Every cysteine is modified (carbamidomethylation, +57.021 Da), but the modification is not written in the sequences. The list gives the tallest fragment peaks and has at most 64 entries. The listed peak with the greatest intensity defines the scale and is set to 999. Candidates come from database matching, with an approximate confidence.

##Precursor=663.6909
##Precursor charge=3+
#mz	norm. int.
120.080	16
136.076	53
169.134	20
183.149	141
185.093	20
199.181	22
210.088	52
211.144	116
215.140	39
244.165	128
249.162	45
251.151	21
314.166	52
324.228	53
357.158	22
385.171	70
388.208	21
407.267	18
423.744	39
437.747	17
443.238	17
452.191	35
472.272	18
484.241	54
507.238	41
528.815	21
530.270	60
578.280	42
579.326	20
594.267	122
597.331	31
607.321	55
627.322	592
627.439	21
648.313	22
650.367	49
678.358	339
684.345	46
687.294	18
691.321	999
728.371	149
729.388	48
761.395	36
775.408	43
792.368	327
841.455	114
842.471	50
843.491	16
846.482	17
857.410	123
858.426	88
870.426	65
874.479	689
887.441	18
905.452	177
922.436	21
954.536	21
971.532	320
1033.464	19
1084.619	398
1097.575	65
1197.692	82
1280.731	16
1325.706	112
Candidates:
#1 LLDQHAPVPILTPSGQM(+15.99)R (confidence 0.99)
Chemical formula: C87H145N25O26S
Bonds covered: 10 of 17
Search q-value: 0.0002
Species: Trichoplusia ni
Measured neutral mass: 1988.051 Da
Residues whose order the peaks leave open: L1-H5, G15-R18
Peak assignments: 691.321: y6, 874.479: b8, 627.322: y6-CH4SO, 1084.619: b10, 678.358: b6, 792.368: y7, 971.532: b9, 905.452: y8, 728.371: y7-CH4SO, 183.149: int PI-CO, 594.267: y5, 211.144: int PI, 841.455: y8-CH4SO, 1197.692: b11, 1097.575: y10-H2O, 530.270: y5-CH4SO, 607.321: b5, 324.228: int PIL, 650.367: a6, 775.408: b7, 507.238: y4, 215.140: int LT, 452.191: int DQHA, 199.181: a2, 954.536: y9-CH4SO, 388.208: b7 2+, 579.326: a5, 185.093: int PS, 887.441: y8-H2O, 407.267: int PVPI, 437.747: b8 2+, 846.482: a8, 443.238: y4-CH4SO, 1280.731: b12-H2O

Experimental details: Organisms in this study: Spodoptera frugiperda and Trichoplusia ni. Proteolysis was carried out with trypsin. Where isotope peaks gave a fragment's charge, it was converted to its singly charged m/z.